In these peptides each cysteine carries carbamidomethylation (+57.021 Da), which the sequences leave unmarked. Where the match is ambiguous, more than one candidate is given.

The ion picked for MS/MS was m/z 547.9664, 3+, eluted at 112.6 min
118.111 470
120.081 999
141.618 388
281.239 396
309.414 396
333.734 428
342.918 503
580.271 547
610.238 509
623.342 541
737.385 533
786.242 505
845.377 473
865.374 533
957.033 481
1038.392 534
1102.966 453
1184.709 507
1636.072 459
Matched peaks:
m/z 623.342: y5
m/z 737.385: y7 +GG
m/z 580.271: b5
m/z 120.081: immonium F
Top hit: IDDHVLVIGGDTLFK [weak]
Precursor neutral mass: 1640.877 Da

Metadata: The sample was sourced from Sparus aurata. Experimental condition: material: liver; trial: overcrowding; time: 54 days. The digesting enzyme was trypsin. Which instrument? Q Exactive.